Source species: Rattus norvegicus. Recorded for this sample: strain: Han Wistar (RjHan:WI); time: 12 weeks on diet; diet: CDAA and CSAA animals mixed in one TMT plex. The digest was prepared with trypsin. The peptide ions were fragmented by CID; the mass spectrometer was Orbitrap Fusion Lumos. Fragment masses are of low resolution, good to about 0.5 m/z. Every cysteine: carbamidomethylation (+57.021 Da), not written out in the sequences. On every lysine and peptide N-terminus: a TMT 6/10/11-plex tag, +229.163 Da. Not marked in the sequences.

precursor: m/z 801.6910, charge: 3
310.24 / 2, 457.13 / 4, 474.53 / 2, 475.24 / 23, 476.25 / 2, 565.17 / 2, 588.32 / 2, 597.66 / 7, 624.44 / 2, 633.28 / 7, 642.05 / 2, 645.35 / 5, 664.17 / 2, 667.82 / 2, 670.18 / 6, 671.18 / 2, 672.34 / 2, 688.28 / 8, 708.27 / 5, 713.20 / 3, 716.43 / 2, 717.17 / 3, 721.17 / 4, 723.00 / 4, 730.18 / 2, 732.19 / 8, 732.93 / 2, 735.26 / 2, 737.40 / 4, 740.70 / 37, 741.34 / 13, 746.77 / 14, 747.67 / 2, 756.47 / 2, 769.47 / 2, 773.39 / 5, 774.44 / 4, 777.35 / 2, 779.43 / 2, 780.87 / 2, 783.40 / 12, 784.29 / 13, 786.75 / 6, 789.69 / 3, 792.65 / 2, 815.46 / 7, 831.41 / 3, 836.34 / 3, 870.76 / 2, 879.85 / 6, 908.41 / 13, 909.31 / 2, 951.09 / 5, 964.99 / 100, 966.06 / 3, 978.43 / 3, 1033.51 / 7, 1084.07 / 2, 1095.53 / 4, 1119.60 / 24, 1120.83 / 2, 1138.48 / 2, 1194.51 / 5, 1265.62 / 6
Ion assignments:
  457.13 y4-H2O
  475.24 y4
  476.25 y4 iso1
  645.35 y6
  756.47 y7-H2O
  815.46 b13++
  831.41 y8
  879.85 b14++
  908.41 b15++
  964.99 b16++
  978.43 y9
  1033.51 b17++
  1084.07 b18++
  1095.53 b8
  1119.60 b19++
  1138.48 y10
  1194.51 b9
  1265.62 b10
Matches: {"CEMASTGEVACFGEGIHTAF": 0.99}
Formula: C99[13C]4H156N25[15N]O34S3 | Calculated mass: 2402.0544 Da | Precursor error: -1.3 ppm | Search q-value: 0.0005 | Protein match: Carbamoyl-phosphate synthase [ammonia], mitochondrial (Cps1, P07756) | Termini: one end was not made by the enzyme | Order not shown by the fragments: C1-E8